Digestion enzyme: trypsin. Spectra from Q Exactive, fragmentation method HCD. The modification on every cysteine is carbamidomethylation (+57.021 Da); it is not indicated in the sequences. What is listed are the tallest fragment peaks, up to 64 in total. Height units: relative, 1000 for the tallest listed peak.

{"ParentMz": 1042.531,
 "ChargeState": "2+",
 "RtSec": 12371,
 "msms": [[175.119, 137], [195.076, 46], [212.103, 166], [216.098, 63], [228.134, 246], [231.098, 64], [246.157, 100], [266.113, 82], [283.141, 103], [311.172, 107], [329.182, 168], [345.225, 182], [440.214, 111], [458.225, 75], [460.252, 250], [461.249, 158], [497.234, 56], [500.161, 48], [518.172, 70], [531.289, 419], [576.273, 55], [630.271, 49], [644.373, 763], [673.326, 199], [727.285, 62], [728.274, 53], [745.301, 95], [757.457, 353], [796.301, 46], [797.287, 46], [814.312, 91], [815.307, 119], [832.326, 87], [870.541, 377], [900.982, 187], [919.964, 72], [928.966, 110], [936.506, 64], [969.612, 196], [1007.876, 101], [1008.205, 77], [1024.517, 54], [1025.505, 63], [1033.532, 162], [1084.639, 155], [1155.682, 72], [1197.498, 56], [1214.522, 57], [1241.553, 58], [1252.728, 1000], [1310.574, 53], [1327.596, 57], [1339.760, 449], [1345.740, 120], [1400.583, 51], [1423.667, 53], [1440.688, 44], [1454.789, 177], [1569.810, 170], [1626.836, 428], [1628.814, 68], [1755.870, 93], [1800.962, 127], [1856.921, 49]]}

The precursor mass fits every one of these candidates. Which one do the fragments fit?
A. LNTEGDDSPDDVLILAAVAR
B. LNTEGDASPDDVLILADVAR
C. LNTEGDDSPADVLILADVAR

Option C. Matched b and y fragment ions: 18 for A, 23 for B and 28 for C.

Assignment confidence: 99%
Interpreted peaks: y12+ 1252.728, y6+ 644.373, y13+ 1339.760, y16+ 1626.836, y5+ 531.289, y8+ 870.541, y7+ 757.457, y4+ 460.252, b2+ 228.134, y9+ 969.612, y3+ 345.225, y14+ 1454.789, y15+ 1569.810, b3+ 329.182, p-H2O++ 1033.532, y10+ 1084.639, y1+ 175.119, b8-NH3+ 815.307, b4-H2O+ 440.214, y18++ 928.966, b3-H2O+ 311.172, y2+ 246.157, b7+ 745.301, y17+ 1755.870, b8+ 832.326, b4+ 458.225, y11+ 1155.682, y18-H2O++ 919.964, internal TE 231.098, internal NT 216.098, b7-H2O+ 727.285, b12+ 1214.522, b13+ 1327.596, b12-NH3+ 1197.498, b5-H2O+ 497.234, b7-NH3+ 728.274, b14-NH3+ 1423.667, b13-NH3+ 1310.574, y18+ 1856.921, b6+ 630.271, b14+ 1440.688